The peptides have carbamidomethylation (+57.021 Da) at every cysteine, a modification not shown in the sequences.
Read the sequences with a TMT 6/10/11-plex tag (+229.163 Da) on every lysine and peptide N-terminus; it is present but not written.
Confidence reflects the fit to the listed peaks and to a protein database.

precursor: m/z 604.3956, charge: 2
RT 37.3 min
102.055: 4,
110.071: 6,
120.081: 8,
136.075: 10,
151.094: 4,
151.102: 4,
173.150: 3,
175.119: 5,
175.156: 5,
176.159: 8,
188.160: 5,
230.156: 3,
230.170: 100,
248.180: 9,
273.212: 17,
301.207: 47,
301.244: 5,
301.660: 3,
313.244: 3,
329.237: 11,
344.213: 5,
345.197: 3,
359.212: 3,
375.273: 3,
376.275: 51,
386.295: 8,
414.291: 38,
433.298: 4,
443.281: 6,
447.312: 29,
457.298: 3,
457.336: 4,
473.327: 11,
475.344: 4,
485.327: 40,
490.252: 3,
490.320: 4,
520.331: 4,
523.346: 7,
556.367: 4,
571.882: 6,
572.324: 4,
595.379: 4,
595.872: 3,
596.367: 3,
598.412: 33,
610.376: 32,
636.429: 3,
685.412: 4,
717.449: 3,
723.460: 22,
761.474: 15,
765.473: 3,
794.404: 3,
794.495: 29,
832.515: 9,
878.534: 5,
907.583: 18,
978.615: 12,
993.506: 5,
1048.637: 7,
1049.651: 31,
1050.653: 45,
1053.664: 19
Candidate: ALALYAK
Confidence: 99%
Share of listed intensity explained: 62%
Cleavages seen: 6 of 6
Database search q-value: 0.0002
Neutral mass: 1206.777 Da
Peak labels:
102.055: 4 = ?,
110.071: 6 = ?,
120.081: 8 = ?,
136.075: 10 = immonium Y,
151.094: 4 = ?,
151.102: 4 = ?,
173.150: 3 = ?,
175.119: 5 = ?,
175.156: 5 = ?,
176.159: 8 = ?,
188.160: 5 = ?,
230.156: 3 = ?,
230.170: 100 = intact tag,
248.180: 9 = ?,
273.212: 17 = a1,
301.207: 47 = b1,
301.244: 5 = ?,
301.660: 3 = ?,
313.244: 3 = ?,
329.237: 11 = ?,
344.213: 5 = ?,
345.197: 3 = ?,
359.212: 3 = ?,
375.273: 3 = ?,
376.275: 51 = y1,
386.295: 8 = a2,
414.291: 38 = b2,
433.298: 4 = ?,
443.281: 6 = ?,
447.312: 29 = y2,
457.298: 3 = ?,
457.336: 4 = a3,
473.327: 11 = ?,
475.344: 4 = ?,
485.327: 40 = b3,
490.252: 3 = ?,
490.320: 4 = ?,
520.331: 4 = ?,
523.346: 7 = ?,
556.367: 4 = ?,
571.882: 6 = ?,
572.324: 4 = ?,
595.379: 4 = ?,
595.872: 3 = ?,
596.367: 3 = ?,
598.412: 33 = b4,
610.376: 32 = y3,
636.429: 3 = ?,
685.412: 4 = ?,
717.449: 3 = ?,
723.460: 22 = y4,
761.474: 15 = b5,
765.473: 3 = ?,
794.404: 3 = ?,
794.495: 29 = y5,
832.515: 9 = b6,
878.534: 5 = ?,
907.583: 18 = y6,
978.615: 12 = ?,
993.506: 5 = ?,
1048.637: 7 = ?,
1049.651: 31 = ?,
1050.653: 45 = ?,
1053.664: 19 = ?

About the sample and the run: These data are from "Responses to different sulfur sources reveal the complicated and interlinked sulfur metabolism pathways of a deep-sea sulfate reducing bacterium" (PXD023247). The sample material stems from Oceanidesulfovibrio marinus. Experimental condition: run type: fraction series; strain: CS1; material: cells. Peptides were produced with trypsin as the protease. Instrument = Q Exactive Plus; fragmentation = HCD.